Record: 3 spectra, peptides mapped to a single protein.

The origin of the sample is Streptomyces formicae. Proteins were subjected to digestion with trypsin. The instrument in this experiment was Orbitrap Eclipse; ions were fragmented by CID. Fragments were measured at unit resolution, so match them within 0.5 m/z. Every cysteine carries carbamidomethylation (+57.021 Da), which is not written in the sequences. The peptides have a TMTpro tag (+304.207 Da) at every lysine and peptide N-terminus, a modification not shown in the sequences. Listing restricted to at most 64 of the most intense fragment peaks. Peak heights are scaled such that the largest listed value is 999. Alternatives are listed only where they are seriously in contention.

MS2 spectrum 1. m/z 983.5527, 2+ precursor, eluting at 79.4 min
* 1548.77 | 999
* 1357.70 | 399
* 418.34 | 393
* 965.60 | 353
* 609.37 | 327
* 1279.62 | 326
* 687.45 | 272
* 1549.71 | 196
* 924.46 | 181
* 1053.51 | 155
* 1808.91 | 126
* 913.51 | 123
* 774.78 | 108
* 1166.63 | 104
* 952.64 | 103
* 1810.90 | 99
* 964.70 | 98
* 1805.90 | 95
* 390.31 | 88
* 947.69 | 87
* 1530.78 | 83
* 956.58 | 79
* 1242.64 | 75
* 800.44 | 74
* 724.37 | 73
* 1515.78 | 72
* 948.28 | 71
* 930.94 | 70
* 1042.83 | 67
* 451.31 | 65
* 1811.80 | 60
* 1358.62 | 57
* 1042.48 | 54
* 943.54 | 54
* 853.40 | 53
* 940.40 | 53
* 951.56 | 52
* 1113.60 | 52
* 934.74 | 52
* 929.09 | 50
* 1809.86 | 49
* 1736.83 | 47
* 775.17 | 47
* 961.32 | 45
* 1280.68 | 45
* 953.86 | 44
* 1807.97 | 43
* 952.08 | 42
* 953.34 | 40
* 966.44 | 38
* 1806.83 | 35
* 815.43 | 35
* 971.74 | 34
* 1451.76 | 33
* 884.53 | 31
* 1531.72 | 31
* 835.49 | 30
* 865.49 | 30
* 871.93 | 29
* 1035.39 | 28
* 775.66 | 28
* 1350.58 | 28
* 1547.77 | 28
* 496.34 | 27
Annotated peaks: {"y(1) +K": 451.31, "y(3) +GT": 609.37, "y(4) +D": 724.37, "y(5) +E": 853.40, "y(6) +A": 924.46, "y(7) +E": 1053.51, "y(8) +I": 1166.63, "y(9) +L": 1279.62, "y(11) +GD": 1451.76, "y(12) +P": 1548.77, "y(12)(2+)": 774.78, "b(1) +L": 418.34, "b(4) +PGD": 687.45, "b(5) +L": 800.44, "b(6) +I": 913.51, "b(7) +E": 1042.48, "b(8) +A": 1113.60, "b(9) +E": 1242.64, "b(10) +D": 1357.70, "b(12) +GT": 1515.78, "y(5)-H2O": 835.49, "y(12)-H2O": 1530.78, "a(1)": 390.31, "y(9) M+1": 1280.68, "b(10) M+1": 1358.62, "y(12) M+1": 1549.71}
Match: LPGDLIEAEDGTK
Confidence: 0.99
Runners-up: none

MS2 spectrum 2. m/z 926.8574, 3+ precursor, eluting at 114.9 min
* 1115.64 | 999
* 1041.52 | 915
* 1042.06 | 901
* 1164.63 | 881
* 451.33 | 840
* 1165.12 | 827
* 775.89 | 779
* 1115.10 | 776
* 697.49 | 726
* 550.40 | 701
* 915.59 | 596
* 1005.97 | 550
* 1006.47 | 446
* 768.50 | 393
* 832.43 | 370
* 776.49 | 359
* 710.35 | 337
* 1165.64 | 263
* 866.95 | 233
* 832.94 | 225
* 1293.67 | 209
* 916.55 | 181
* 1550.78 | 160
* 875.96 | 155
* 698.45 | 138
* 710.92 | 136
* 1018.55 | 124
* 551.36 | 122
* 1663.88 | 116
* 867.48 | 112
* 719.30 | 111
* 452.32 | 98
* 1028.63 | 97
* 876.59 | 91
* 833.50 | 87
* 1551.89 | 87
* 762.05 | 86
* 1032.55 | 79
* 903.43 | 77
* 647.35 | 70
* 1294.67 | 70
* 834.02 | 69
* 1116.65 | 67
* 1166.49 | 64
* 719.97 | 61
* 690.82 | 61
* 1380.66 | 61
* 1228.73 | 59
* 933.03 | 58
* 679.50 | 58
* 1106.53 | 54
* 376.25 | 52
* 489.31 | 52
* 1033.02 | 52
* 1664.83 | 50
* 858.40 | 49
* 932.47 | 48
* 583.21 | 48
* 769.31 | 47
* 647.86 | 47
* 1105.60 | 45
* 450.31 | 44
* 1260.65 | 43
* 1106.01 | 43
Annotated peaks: {"y(1) +K": 451.33, "y(2) +V": 550.40, "y(3) +F": 697.49, "y(4) +A": 768.50, "y(5) +F": 915.59, "y(6) +I": 1028.63, "y(7) +S": 1115.64, "y(8) +L": 1228.73, "b(1) +A": 376.25, "b(2) +I": 489.31, "b(6)": 903.43, "b(7) +D": 1018.55, "b(9) +FQ": 1293.67, "b(10) +S": 1380.66, "b(11)(2+) +G": 719.30, "b(12) +I": 1550.78, "b(12)(2+)": 775.89, "b(13) +L": 1663.88, "b(13)(2+)": 832.43, "b(14)(2+) +S": 875.96, "b(15)(2+) +I": 932.47, "b(16)(2+) +F": 1005.97, "b(17)(2+) +A": 1041.52, "b(18)(2+) +F": 1115.10, "b(19)(2+) +V": 1164.63, "y(3)-H2O": 679.50, "b(11)-H2O(2+)": 710.35, "b(14)-H2O(2+)": 866.95, "b(17)-H2O(2+)": 1032.55, "b(18)-H2O(2+)": 1106.01, "y(1) M+1": 452.32, "y(2) M+1": 551.36, "y(3) M+1": 698.45, "y(4) M+1": 769.31, "y(5) M+1": 916.55, "y(7) M+1": 1116.65, "b(9) M+1": 1294.67, "b(12) M+1": 1551.89, "b(13) M+1": 1664.83}
Match: AIGEDLDFQSGILSIFAFVK
Confidence: 0.99
Runners-up: none

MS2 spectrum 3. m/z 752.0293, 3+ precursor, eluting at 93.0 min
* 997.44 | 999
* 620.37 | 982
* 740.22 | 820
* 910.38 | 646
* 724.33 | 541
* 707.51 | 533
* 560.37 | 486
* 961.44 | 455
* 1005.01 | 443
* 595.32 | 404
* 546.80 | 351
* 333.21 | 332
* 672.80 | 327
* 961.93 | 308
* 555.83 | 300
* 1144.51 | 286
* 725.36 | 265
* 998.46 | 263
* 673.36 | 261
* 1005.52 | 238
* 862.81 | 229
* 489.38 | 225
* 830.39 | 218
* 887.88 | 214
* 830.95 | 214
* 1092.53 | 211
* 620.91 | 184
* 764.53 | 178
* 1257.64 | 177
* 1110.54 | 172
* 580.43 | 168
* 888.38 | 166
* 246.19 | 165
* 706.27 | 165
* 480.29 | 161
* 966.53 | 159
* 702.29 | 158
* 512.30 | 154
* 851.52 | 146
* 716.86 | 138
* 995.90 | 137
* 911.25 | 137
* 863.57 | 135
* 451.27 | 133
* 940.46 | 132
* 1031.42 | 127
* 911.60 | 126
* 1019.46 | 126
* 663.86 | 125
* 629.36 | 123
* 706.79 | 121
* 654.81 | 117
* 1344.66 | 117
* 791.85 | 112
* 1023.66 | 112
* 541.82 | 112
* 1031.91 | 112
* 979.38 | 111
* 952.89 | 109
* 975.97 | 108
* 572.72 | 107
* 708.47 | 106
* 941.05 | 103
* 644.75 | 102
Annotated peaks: {"y(2) +AR": 246.19, "y(3) +S": 333.21, "y(4) +F": 480.29, "y(5) +D": 595.32, "y(6) +E": 724.33, "y(7) +W": 910.38, "y(8) +S": 997.44, "y(9) +F": 1144.51, "y(9)(2+)": 572.72, "y(11)(2+) +GS": 644.75, "y(12)(2+) +D": 702.29, "b(2) +AI": 489.38, "b(3) +A": 560.37, "b(4) +F": 707.51, "b(5) +G": 764.53, "b(6) +S": 851.52, "b(7) +D": 966.53, "b(8) +G": 1023.66, "b(9) +S": 1110.54, "b(9)(2+)": 555.83, "b(10) +F": 1257.64, "b(10)(2+)": 629.36, "b(11) +S": 1344.66, "b(11)(2+)": 672.80, "b(13)(2+) +WE": 830.39, "b(14)(2+) +D": 887.88, "b(15)(2+) +F": 961.44, "b(16)(2+) +S": 1005.01, "y(6)-H2O": 706.27, "b(9)-H2O": 1092.53, "b(9)-H2O(2+)": 546.80, "b(10)-H2O(2+)": 620.37, "b(11)-H2O(2+)": 663.86, "b(4) M+1": 708.47, "y(6) M+1": 725.36, "y(7) M+1": 911.25, "y(8) M+1": 998.46}
Match: AIAFGSDGSFSWEDFSAR
Confidence: 0.99
Runners-up: none

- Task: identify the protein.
  Methionine--tRNA ligase (metG, A0A291QCJ5).

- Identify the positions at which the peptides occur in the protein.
  LPGDLIEAEDGTK (149-161), AIAFGSDGSFSWEDFSAR (344-361), AIGEDLDFQSGILSIFAFVK (416-435).

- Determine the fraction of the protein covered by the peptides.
  The sequence coverage is 51 of 540 residues, equal to 9%.